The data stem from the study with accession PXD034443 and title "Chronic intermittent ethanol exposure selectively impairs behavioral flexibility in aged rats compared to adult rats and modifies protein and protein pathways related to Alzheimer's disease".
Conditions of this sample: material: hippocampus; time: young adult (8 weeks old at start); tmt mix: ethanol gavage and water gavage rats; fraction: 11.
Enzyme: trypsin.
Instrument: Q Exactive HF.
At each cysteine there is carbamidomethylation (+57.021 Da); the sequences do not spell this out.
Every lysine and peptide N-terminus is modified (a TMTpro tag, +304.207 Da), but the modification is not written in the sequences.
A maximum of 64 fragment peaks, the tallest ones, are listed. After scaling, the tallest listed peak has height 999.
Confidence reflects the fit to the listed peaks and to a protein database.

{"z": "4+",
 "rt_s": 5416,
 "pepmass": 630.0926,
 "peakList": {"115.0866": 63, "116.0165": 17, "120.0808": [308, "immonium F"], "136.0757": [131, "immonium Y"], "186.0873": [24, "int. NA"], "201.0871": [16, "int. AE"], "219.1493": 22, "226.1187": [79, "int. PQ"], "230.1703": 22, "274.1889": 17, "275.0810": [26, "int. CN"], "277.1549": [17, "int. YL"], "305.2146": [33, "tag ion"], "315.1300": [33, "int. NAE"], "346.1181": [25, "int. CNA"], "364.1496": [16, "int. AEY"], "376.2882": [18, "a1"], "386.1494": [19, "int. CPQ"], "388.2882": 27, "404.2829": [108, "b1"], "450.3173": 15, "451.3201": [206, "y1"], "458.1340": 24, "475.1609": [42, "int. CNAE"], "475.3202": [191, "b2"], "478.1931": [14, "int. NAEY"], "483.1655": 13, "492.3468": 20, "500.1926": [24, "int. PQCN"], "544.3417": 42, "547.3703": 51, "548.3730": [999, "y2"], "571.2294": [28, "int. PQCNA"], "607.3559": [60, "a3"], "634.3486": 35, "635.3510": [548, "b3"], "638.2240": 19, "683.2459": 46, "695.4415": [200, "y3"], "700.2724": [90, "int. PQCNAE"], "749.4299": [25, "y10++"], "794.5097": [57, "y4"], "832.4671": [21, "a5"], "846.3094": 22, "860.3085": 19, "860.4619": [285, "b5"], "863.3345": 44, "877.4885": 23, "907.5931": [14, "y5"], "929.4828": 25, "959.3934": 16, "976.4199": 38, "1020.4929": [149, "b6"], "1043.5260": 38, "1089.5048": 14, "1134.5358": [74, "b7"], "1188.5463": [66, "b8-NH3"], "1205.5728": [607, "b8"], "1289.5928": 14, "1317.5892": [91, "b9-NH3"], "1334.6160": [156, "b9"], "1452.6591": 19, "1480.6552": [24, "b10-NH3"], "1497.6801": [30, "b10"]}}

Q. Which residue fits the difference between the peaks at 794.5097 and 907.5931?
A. Gap of 113.0834 observed, consistent with residue mass 113.0841 for leucine or isoleucine (L/I).

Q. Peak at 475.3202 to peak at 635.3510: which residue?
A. Gap 160.0308: cysteine (C) with carbamidomethylation, residue mass 160.0306.

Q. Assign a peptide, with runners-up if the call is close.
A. VACPQCNAEYLIVFPK (99%)